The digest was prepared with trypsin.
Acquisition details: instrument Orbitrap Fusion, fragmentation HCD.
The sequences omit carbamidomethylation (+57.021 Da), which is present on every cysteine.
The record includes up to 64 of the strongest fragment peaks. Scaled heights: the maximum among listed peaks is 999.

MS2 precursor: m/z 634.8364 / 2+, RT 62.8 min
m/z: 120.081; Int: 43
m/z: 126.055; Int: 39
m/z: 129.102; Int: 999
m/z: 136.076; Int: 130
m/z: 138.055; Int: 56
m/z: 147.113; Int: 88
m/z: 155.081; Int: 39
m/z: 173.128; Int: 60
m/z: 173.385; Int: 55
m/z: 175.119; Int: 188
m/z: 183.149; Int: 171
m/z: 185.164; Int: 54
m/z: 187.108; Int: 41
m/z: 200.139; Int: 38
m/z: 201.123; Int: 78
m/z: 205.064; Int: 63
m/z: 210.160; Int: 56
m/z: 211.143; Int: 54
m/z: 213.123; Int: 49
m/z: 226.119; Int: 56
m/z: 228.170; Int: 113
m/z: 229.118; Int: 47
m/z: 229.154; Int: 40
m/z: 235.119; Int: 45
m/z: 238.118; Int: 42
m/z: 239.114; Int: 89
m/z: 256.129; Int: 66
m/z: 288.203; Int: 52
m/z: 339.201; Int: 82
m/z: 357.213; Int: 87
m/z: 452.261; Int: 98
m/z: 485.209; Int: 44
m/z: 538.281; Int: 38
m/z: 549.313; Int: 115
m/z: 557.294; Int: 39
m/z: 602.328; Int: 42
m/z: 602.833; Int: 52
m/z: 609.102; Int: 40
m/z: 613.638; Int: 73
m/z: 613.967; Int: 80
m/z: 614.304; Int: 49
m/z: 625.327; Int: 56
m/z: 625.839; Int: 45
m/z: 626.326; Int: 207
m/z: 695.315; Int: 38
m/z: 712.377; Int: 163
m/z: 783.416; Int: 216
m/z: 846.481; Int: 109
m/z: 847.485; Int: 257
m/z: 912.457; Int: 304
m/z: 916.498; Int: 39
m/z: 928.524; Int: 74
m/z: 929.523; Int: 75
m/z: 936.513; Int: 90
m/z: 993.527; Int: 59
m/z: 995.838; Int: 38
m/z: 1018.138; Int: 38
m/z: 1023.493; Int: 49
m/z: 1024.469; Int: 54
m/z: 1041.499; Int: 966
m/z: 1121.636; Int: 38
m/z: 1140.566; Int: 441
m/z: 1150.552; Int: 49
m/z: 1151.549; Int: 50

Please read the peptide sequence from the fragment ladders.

The precursor at m/z 634.8364 with charge 2+ has a neutral mass of 1267.658 Da.

We read the y series from the C-terminus, starting from water plus a proton (19.018):
y1 175.119: +156.101 = R
y2 288.203: +113.084 = L/I
y4 549.313: +261.110 = possibly F + N (order not shown)
y5 712.377: +163.064 = Y
y6 783.416: +71.039 = A
y7 912.457: +129.041 = E
y9 1140.566: +228.109 = possibly D + L/I, or E + V, or M + P (order not shown)
Gap from the last y ion to MH+: 128.10 = K

b ions: N-terminus first, starting mass one proton (1.007):
b? 357.213: +356.206 = a gap of unknown composition
b? 557.294: +200.081 = possibly A + E (order not shown)

Together the steps give K<gap 228.109>EAY<gap 261.110>LR, with each open stretch written as its mass. L is written for L/I.

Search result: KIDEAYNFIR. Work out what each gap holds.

Gap 228.109 -> ID (228.111)
Gap 261.110 -> NF (261.111)
The peptide's calculated mass is 1267.656 Da.

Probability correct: 99%
Fragment matches:
120.081 → imm(F)
136.076 → imm(Y)
175.119 → y1
288.203 → y2
339.201 → b3-18
357.213 → b3
549.313 → y4
557.294 → b5
626.326 → prec-17^2
712.377 → y5
783.416 → y6
912.457 → y7
1140.566 → y9